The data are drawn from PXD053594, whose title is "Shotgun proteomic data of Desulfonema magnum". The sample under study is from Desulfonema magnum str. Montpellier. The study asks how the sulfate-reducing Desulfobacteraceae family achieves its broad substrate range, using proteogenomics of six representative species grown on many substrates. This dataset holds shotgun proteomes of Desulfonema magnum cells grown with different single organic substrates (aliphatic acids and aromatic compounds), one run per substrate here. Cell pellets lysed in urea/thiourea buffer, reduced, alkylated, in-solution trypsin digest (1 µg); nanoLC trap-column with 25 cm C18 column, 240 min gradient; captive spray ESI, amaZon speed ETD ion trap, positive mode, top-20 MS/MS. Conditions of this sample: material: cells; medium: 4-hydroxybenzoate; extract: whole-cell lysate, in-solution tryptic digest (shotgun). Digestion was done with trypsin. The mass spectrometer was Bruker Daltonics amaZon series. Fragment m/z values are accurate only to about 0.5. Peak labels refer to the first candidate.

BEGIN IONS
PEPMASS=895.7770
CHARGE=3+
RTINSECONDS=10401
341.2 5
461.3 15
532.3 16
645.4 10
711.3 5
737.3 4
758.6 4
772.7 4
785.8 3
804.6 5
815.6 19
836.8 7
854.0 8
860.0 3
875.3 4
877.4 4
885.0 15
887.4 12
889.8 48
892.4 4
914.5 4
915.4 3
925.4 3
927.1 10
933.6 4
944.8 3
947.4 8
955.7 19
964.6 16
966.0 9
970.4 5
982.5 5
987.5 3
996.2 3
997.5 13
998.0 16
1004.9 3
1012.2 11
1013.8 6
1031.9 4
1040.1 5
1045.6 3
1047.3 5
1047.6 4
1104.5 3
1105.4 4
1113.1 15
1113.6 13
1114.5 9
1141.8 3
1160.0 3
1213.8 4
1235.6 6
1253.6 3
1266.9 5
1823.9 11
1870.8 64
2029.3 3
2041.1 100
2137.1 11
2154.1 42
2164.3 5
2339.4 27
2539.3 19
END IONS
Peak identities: 461.3 y4 | 532.3 y5 +A | 645.4 y6 +L | 758.6 y7 +L | 815.6 y8 +G | 914.5 y9 +V | 737.3 b14^2 | 836.8 b16^2 +AQ | 1870.8 b18 +VV | 964.6 b19^2 +G | 2041.1 b20 +L | 2154.1 b21 +L | 1113.1 b22^2 +A | 2339.4 b23 +N | 2539.3 b25 +EA | 877.4 b17-H2O^2 | 927.1 b18-H2O^2 | 955.7 b19-H2O^2 | 1012.2 b20-H2O^2 | 2137.1 b21-NH3 | 889.8 precursor-H2O^3
Candidate sequences:
- EAGQKFEGDPAEITAQVVGLLANEAK, very likely
Modified residues: none; Elemental formula: C117H189N31O41; Theoretical neutral mass: 2684.3657 Da; Backbone bonds with an ion: 10 of 25; Residues whose order the peaks leave open: E1-T14, A15-Q16, E24-A25